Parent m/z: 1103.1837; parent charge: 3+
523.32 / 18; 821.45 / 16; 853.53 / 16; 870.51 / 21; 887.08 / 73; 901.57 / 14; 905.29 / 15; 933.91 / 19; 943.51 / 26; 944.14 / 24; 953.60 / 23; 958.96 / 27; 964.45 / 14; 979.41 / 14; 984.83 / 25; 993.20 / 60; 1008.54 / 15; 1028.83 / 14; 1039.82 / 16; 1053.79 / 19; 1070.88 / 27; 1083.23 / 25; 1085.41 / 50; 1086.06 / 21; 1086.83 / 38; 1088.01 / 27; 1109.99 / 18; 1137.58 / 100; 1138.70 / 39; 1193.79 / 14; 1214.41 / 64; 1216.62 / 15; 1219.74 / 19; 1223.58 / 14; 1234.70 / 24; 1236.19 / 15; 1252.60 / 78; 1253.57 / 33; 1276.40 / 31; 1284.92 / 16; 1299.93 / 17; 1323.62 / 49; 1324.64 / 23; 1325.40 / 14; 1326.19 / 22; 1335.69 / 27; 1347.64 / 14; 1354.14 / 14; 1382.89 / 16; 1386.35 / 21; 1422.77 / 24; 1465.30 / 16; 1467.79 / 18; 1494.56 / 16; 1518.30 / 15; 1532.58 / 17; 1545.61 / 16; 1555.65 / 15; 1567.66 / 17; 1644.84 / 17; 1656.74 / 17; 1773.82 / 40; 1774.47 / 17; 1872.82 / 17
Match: FLLYTNENQDNYQELVADPSTITDSNFR
Confidence: very likely, 90%
Chemical formula: C145H215N37O52 | Precursor mass error: -0.7 ppm | Explained intensity: 47% | Backbone bonds with an ion: 10 of 27 | Order taken from the database: F1-L3, T5-E7, N8-E14, P19-S20, T21-D24, S25-R28
Ions assigned: 523.32 is y4, 953.60 is y8, 1137.58 is y10, 1252.60 is y11, 1323.62 is y12, 1422.77 is y13, 1214.41 is y21++, 1386.35 is y24++, 1467.79 is y25++, 887.08 is b14++, 943.51 is b15++, 993.20 is b16++, 1028.83 is b17++, 1086.06 is b18++, 1219.74 is b21-H2O++, 1276.40 is b22-H2O++, 1335.69 is y23++ or b23++, 1138.70 is y10 M+1, 1253.57 is y11 M+1, 1324.64 is y12 M+1

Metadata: Proteins were digested with trypsin. Which instrument and fragmentation? LTQ Orbitrap Velos and CID. Fragment m/z values are accurate only to about 0.5.